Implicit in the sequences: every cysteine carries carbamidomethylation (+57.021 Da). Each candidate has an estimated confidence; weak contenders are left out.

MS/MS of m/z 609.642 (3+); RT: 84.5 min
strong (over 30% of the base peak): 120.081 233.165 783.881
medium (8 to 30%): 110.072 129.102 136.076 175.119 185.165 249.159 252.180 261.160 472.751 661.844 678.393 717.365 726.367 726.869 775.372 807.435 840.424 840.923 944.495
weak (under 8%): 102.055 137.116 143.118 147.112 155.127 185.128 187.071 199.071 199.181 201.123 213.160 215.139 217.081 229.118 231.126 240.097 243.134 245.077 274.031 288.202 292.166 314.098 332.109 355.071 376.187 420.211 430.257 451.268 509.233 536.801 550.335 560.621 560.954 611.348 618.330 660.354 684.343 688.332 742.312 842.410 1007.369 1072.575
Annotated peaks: 102.055 (imm. E); 110.072 (imm. H); 120.081 (imm. F); 136.076 (imm. Y); 175.119 (y1); 199.071 (int ES-H2O); 201.123 (int LN(+0.98)-CO); 217.081 (int ES); 229.118 (int LN(+0.98)); 233.165 (a2); 245.077 (int N(+0.98)E); 261.160 (b2); 288.202 (y2); 292.166 (int YK); 314.098 (int N(+0.98)ES-H2O); 332.109 (int N(+0.98)ES); 376.187 (b3); 451.268 (y3); 472.751 (y7++); 536.801 (y8++); 550.335 (y4); 560.621 (y13+++); 560.954 (y13+++ isotope); 618.330 (y9++); 661.844 (y10++); 678.393 (y5); 717.365 (y11-H2O++); 726.367 (y11++); 726.869 (y11++ isotope); 775.372 (y12-NH3++); 783.881 (y12++); 807.435 (y6); 840.424 (y13++); 840.923 (y13++ isotope); 944.495 (y7)
Plausible peptides: {"FLN(+0.98)ESYKHEQVYIR": "99%"}
Bond coverage: 13 of 13
Protein: Prostatic acid phosphatase (ACP3, P15309)
Organism: Homo sapiens
Order taken from the database: none

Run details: Sample from Homo sapiens. Recorded for this sample: material: prostate tissue, formalin-fixed paraffin-embedded; method: Super-SILAC spike-in standard, SAX fractionation, Q Exactive; extract: whole cell protein extract, FASP digest. Protein digestion was performed with trypsin. Fragmentation type: HCD.